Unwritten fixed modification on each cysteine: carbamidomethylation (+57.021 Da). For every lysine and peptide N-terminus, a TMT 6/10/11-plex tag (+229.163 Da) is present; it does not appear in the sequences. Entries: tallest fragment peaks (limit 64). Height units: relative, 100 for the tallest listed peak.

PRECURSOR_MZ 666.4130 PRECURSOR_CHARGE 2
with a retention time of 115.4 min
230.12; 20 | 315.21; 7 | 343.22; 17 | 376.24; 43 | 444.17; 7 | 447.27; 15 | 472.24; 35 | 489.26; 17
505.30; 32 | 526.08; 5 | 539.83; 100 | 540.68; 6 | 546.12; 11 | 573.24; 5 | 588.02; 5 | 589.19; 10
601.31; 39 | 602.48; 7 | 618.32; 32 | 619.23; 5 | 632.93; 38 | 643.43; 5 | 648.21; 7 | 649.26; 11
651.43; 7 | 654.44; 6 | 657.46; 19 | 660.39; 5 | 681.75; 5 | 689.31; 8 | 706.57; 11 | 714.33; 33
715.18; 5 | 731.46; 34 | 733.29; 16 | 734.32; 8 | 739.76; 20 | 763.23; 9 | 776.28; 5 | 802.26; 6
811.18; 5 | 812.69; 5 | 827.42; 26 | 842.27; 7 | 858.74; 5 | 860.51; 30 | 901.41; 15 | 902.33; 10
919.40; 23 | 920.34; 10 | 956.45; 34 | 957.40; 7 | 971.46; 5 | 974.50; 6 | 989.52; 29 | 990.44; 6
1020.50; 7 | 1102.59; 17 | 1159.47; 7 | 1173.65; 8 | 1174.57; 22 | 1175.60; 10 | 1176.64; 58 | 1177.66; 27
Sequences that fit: {"LEEIIEK": "likely, 75%", "IEELIEK": "unlikely, 10%", "LEELLEK": "unlikely, 10%"}
These differ only by I and L, which have the same mass.
Matched peaks (best match): 376.24 (y1), 601.31 (b3), 472.24 (b2), 731.46 (y4), 956.45 (b6), 714.33 (b4), 618.32 (y3), 505.30 (y2), 860.51 (y5), 989.52 (y6), 827.42 (b5), 657.46 (prec-18^2), 343.22 (b1), 957.40 (b6 iso1), 602.48 (b3 iso1), 444.17 (a2), 315.21 (a1), 990.44 (y6 iso1), 573.24 (a3), 619.23 (y3 iso1), 971.46 (y6-18), 715.18 (b4 iso1)

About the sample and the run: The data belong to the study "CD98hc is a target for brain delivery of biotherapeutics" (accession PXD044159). This one is from Homo sapiens. Proteolysis was carried out with trypsin. The instrument in this experiment was Orbitrap Fusion; ions were fragmented by CID. Fragment masses are of low resolution, good to about 0.5 m/z.